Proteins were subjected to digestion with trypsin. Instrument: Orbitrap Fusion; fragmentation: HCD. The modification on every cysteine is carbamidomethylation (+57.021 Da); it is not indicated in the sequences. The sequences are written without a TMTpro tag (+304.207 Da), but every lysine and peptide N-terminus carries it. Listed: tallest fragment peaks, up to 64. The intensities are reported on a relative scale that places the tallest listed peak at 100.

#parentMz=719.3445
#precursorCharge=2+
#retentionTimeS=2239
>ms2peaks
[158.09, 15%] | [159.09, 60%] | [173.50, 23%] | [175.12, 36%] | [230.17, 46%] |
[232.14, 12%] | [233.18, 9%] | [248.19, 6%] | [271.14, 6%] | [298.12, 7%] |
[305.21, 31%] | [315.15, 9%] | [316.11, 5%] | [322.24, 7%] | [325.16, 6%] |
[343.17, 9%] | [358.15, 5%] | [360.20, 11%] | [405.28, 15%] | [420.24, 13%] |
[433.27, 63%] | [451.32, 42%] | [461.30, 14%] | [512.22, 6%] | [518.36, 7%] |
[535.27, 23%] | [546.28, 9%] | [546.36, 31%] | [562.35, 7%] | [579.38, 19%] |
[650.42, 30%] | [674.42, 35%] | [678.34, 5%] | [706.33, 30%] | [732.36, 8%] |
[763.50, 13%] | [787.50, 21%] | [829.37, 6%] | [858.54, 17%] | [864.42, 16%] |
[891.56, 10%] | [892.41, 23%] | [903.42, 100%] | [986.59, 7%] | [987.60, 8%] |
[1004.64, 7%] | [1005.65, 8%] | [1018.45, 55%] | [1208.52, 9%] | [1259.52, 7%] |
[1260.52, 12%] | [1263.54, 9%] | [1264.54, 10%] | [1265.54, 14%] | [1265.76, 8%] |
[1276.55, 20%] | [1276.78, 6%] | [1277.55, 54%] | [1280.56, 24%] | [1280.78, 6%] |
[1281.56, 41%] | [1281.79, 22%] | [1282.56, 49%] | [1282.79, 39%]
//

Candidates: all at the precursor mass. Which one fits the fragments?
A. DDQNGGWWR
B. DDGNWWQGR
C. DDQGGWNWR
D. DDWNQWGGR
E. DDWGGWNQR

B; DDGNWWQGR. For the b and y ions, the match counts are 5 for A, 11 for B, 5 for C, 6 for D and 5 for E.

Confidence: almost certain, 99%
Ion assignments: {"158.09": "y1-NH3", "159.09": "imm(W)", "175.12": "y1", "232.14": "y2", "305.21": "cleaved tag", "343.17": "y3-NH3", "358.15": "internal GNW", "360.20": "y3", "420.24": "b1", "535.27": "b2", "546.28": "y4", "678.34": "a4", "706.33": "b4", "732.36": "y5", "829.37": "y6-NH3", "864.42": "a5", "892.41": "b5", "903.42": "y7", "1018.45": "y8"}